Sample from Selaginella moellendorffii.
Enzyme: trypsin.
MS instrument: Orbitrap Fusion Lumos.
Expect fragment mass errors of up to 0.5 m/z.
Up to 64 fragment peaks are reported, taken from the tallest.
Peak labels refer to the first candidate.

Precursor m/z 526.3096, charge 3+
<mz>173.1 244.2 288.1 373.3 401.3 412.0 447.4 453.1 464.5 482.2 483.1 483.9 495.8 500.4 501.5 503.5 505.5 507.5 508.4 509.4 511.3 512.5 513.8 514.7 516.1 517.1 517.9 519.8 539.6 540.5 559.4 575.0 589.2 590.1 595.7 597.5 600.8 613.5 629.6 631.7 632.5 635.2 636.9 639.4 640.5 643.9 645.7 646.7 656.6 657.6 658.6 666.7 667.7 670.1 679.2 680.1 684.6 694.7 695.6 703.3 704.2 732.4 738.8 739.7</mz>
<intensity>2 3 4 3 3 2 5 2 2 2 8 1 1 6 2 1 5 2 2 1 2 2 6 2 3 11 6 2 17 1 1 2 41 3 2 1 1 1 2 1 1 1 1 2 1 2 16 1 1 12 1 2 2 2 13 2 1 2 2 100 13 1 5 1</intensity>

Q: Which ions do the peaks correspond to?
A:
y9++: 447.4
y11++ +IA: 539.6
y12++ +V: 589.2
y13++ +I: 645.7
y14++ +D: 703.3
y15++ +A: 738.8
b2 +TA: 173.1
b3 +D: 288.1
b4 +I: 401.3
b5 +V: 500.4
b5 13C: 501.5

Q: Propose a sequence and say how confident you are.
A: TADIVIAAAGVAHLVR (99%)

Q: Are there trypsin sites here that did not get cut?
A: Missed cleavages: none.

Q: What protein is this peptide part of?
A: Uncharacterized protein (SELMODRAFT_126842, D8SWS1), residues 210 to 225 (shared; other genes: 1).